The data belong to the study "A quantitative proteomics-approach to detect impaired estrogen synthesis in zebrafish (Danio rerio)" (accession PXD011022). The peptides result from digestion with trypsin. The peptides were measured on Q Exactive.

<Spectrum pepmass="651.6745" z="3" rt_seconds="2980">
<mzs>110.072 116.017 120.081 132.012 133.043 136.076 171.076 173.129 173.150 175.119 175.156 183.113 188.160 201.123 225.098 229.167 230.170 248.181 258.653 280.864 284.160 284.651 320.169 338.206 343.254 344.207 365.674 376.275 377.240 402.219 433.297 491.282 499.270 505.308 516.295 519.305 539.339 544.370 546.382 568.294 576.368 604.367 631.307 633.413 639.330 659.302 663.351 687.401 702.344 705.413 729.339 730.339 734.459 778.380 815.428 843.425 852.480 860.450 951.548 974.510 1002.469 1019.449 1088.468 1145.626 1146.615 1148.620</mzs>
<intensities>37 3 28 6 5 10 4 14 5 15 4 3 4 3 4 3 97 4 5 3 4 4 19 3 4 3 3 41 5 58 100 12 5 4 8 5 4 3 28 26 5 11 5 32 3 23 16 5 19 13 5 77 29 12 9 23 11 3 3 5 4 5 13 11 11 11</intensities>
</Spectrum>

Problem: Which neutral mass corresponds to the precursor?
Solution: Taking the proton mass 1.00728 off the m/z and then multiplying by 3 gives 1952.002 Da.

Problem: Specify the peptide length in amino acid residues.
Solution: Peptide length = 13 residues.

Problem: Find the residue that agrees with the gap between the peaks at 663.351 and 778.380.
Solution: The match is aspartate (D): gap 115.029, residue mass 115.027.

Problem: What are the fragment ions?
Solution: 376.275: y1 | 663.351: y4 | 778.380: y5 | 1002.469: y7 | 377.240: b1 | 491.282: b2 | 604.367: b3 | 705.413: b4 | 852.480: b5 | 951.548: b6 | 687.401: b4-H2O | 576.368: a3 | 110.072: H immonium | 120.081: F immonium | 230.170: tag ion

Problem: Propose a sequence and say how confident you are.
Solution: [TMT6plex]-FNLTFVSHDGDDK[TMT6plex]
Reliability: 99%

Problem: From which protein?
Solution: threonine--tRNA ligase (tars1, A8KC60), residues 566 to 578.